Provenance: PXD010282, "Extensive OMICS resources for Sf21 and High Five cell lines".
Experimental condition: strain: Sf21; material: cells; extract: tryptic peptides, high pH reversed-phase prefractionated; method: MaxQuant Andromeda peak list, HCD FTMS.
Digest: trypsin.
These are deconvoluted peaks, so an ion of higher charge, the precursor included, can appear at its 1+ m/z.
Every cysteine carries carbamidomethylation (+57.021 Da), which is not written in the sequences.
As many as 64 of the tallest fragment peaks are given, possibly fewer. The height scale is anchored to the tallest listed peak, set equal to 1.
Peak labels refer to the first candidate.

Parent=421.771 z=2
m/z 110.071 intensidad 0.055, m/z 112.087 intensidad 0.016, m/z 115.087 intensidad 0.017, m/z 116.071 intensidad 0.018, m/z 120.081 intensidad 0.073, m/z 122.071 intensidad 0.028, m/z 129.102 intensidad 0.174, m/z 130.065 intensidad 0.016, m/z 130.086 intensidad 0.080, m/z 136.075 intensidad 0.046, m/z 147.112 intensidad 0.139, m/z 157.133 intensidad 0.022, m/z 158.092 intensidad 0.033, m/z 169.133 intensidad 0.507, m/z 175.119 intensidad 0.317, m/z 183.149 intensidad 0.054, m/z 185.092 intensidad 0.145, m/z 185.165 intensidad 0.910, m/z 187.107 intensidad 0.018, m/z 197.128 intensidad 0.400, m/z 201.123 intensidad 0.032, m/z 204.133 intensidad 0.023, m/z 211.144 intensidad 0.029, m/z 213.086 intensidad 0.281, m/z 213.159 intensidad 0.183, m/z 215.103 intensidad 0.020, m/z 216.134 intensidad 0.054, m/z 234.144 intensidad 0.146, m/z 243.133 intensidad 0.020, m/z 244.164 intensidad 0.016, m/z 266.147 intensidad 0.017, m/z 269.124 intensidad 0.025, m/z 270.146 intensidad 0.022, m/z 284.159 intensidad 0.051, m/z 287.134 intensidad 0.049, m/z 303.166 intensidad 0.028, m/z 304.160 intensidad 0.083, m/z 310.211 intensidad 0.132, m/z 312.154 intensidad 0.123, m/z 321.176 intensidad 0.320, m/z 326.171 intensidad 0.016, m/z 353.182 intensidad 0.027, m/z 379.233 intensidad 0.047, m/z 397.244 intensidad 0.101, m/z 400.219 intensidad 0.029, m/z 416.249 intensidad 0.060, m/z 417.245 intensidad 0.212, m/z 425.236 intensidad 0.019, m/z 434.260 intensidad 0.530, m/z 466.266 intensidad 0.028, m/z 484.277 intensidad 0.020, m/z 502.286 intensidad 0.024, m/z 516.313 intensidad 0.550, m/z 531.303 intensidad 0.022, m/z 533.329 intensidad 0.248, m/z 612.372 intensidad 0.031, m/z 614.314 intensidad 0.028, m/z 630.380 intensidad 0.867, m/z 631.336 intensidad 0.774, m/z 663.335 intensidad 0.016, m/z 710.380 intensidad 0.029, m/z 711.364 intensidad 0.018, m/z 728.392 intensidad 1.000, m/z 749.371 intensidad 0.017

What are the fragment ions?
y1 at 147.11; y2 at 234.14; y3 at 321.18; y4 at 434.26; y5 at 533.33; y6 at 630.38; b2 at 213.16; b3 at 310.21; y1-H2O at 129.10; y1-NH3 at 130.09; y2-H2O at 216.13; y3-H2O at 303.17; y4-H2O at 416.25; y6-H2O at 612.37; a2 at 185.17; int VP-CO at 169.13; int VP at 197.13; int LS at 201.12; int PVLS at 397.24; int PVLSS at 484.28

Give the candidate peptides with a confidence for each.
LVPVLSSK
Confidence: 0.99

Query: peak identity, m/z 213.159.
That peak, m/z 213.159, is b2: the first 2 residues (LV), charge 1+.

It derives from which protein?
ADP-ribosyl cyclase/cyclic ADP-ribose hydrolase (LOC118266873, A0A9R0E6C4, Spodoptera frugiperda), residues 930 to 937; number of other genes with the same peptide: 2.